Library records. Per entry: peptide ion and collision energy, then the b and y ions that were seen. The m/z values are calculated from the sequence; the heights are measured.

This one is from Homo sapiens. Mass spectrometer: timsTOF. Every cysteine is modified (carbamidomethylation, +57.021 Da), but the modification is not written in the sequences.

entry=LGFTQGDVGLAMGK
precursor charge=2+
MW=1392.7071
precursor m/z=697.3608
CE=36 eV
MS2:
406.2119 65 y4 | 576.3174 100 y6 | 675.3858 51 y7 | 847.4342 16 y9 | 975.4928 46 y10 |
1059.5470 32 b11

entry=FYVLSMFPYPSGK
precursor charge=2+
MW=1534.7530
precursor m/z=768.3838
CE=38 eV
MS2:
291.1663 29 y3 | 311.1390 70 b2 | 388.2191 75 y4 | 410.2074 15 b3 | 551.2824 59 y5 |
610.3235 36 b5 | 648.3351 92 y6 | 795.4036 100 y7 | 926.4440 70 y8 | 1013.4761 31 y9 |
1126.5602 44 y10 | 1225.6285 40 y11

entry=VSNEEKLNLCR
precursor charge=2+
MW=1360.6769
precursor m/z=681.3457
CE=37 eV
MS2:
335.1496 71 y2 | 430.1932 75 b4 | 559.2358 24 b5 | 562.2766 84 y4 | 675.3607 76 y5 |
687.3308 30 b6 | 803.4556 98 y6 | 932.4982 100 y7 | 1027.5419 43 b9 | 1061.5408 65 y8